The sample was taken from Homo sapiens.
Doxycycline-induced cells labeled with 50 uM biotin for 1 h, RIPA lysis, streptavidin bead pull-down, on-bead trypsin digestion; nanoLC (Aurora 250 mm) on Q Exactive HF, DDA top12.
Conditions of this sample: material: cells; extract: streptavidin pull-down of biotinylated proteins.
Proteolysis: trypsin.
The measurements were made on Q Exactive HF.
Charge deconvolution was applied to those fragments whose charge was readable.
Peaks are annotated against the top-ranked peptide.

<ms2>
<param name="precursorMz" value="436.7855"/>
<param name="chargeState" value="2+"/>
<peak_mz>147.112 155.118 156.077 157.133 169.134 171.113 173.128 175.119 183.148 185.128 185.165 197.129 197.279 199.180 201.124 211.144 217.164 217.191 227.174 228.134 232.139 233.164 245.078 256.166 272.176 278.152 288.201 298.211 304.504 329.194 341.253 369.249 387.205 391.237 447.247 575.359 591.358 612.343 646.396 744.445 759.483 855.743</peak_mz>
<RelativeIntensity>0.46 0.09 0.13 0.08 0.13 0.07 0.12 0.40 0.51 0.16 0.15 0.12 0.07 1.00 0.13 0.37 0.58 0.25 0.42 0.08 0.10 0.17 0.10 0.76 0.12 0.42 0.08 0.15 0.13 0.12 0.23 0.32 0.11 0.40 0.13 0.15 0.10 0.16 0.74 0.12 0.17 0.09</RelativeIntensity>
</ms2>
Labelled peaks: 147.112 y1 +K; 278.152 y2 +M; 391.237 y3 +I; 575.359 y5 +AI; 646.396 y6 +A; 759.483 y7 +L; 227.174 b2 +IL; 298.211 b3 +A; 369.249 b4 +A; 199.180 a2; 341.253 a4; 157.133 internal LA-CO; 185.128 internal LA; 256.166 internal LAA
Peptide call: ILAAIIMK 99%
Theoretical neutral mass: 871.5565 Da
Share of listed intensity explained: 54%
Backbone bonds with an ion: 7 of 7
From protein: Double-stranded RNA-specific adenosine deaminase (ADAR, P55265)
Species: Homo sapiens
Residues whose order the peaks leave open: none